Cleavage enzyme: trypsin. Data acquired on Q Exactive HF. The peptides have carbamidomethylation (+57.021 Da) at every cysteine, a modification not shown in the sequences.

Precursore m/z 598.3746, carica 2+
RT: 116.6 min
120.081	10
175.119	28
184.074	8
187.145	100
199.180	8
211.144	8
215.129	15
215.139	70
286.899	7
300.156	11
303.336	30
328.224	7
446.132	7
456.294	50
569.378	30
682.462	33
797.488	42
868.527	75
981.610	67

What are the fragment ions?
- y1, 175.119
- y4, 456.294
- y5, 569.378
- y6, 682.462
- y7, 797.488
- y8, 868.527
- y9, 981.610
- b2, 215.139
- b3, 328.224
- a2, 187.145
- internal LP, 211.144
- internal LAD, 300.156

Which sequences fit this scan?
TLLADLLPLAR (confidence 99%)

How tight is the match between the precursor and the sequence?
The calculated value is m/z 598.3741, and the resulting error is +0.9 ppm.